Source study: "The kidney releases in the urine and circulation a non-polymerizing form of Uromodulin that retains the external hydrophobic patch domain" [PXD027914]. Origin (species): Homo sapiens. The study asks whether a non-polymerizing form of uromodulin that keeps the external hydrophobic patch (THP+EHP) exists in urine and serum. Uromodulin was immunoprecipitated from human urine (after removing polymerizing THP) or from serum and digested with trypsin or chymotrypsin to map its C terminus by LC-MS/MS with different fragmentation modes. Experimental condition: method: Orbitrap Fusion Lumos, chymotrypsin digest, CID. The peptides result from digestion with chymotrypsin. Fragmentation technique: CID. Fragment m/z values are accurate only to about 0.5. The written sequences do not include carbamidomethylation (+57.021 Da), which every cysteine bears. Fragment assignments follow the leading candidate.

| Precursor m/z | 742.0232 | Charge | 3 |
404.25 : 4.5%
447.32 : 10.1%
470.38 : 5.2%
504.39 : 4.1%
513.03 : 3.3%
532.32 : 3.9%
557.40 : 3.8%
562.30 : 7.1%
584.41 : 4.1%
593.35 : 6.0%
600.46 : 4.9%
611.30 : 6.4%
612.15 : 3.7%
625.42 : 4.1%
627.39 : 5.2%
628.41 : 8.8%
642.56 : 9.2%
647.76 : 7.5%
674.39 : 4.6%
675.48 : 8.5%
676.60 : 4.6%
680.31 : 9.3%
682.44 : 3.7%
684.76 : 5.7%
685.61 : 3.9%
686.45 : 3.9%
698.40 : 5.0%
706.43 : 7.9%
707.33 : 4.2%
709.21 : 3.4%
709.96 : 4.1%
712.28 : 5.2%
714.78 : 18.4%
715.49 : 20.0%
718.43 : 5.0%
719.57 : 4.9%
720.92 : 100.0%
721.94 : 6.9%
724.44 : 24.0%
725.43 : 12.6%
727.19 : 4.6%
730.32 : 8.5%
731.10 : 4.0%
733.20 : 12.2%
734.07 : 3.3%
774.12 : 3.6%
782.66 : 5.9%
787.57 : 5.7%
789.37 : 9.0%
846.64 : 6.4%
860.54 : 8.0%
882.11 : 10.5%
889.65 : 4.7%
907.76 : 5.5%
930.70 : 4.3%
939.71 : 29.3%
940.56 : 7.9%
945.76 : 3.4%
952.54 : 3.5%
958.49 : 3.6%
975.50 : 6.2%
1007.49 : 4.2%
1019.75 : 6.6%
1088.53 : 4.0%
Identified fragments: 447.32 is y4+, 562.30 is y5+, 675.48 is y6+, 860.54 is y8+, 1007.49 is y9+, 504.39 is y9++, 625.42 is y11++, 882.11 is y16++, 939.71 is y17++, 680.31 is y18+++, 975.50 is b8+, 1088.53 is b9+, 958.49 is b8-NH3+, 789.37 is b6+ or y7+, 676.60 is y6+ iso1
Best match: WCDAKQSVIEM(+15.99)ANLDGSKR
Probability correct: 99%
Chemical formula: C92H150N28O32S2
Calculated monoisotopic mass: 2223.0412 Da
Mass error: +2.9 ppm
Matched intensity: 23%
Cleavages seen: 10 of 18
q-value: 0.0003
Protein's organism: Homo sapiens
Termini: one end was not made by the enzyme
Order not fixed by the main ion series: A4-V8, A12-N13, G16-R19